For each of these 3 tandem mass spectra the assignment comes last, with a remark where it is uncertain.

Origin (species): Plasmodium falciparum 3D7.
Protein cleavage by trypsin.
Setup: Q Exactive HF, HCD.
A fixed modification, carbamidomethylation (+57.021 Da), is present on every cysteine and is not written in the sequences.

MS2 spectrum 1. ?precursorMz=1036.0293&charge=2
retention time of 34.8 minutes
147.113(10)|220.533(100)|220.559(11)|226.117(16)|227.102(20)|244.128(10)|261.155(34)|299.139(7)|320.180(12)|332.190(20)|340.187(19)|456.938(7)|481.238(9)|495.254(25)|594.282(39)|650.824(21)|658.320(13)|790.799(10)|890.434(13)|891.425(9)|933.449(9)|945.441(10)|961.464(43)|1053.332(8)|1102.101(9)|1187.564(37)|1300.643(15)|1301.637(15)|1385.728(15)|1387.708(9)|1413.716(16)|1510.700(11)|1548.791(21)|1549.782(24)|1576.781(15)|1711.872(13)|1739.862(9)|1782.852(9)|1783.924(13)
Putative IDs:
  [+26.0157]-RHPYFYAPELLYYANK	65%
Peak identities: [(961.46, "b7"), (594.28, "b9++"), (1187.56, "b9"), (261.16, "y2"), (495.25, "y4"), (1549.78, "a12 isotope"), (650.82, "b10++"), (1548.79, "a12"), (332.19, "y3"), (227.10, "int. PE"), (340.19, "int. PEL"), (1413.72, "b11"), (1576.78, "b12"), (1301.64, "b10 isotope"), (1300.64, "b10"), (1385.73, "a11"), (658.32, "y5"), (890.43, "b6"), (320.18, "b2"), (147.11, "y1"), (244.13, "y2-NH3"), (1739.86, "b13")]

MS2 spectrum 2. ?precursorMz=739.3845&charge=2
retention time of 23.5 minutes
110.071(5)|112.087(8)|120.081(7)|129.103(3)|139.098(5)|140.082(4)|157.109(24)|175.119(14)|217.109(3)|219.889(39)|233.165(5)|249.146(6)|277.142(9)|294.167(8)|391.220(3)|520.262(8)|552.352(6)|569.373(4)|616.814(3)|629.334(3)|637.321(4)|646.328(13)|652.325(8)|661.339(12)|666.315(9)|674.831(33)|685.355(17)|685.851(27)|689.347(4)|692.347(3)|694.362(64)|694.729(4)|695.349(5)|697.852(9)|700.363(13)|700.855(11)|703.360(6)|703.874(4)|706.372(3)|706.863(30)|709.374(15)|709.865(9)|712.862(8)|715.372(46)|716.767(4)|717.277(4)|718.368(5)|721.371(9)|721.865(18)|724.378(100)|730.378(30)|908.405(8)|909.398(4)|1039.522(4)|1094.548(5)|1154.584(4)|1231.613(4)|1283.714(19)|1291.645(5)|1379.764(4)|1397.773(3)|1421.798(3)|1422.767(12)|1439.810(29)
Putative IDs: no peptide assigned

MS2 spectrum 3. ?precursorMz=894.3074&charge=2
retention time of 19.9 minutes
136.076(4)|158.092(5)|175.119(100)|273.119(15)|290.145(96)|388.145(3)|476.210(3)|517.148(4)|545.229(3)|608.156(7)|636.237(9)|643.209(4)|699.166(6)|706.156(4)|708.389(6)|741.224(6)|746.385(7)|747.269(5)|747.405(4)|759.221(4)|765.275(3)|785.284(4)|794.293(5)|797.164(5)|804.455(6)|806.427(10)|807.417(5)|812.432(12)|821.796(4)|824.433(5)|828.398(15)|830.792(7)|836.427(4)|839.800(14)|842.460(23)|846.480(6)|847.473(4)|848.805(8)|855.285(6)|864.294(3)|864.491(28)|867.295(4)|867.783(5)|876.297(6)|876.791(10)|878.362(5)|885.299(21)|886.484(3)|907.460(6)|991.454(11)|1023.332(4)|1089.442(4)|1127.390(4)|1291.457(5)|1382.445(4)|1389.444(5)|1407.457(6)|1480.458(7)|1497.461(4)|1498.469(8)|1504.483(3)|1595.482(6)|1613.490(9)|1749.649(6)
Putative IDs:
  ECCHGDLLECADDR + a calcium ion in place of two protons (+37.947 Da) (site open)	90%
Peak identities: [(175.12, "y1"), (290.15, "y2"), (885.30, "precursor-H2O++"), (273.12, "y2-NH3"), (991.45, "y8"), (636.24, "y5"), (1613.49, "b13"), (1498.47, "b12"), (1480.46, "b12-H2O"), (1595.48, "b13-H2O"), (158.09, "y1-NH3"), (747.27, "y6-H2O"), (797.16, "b6"), (878.36, "y7"), (1127.39, "y9-NH3"), (1023.33, "b8"), (388.15, "y3-NH3"), (765.28, "y6"), (476.21, "y4")]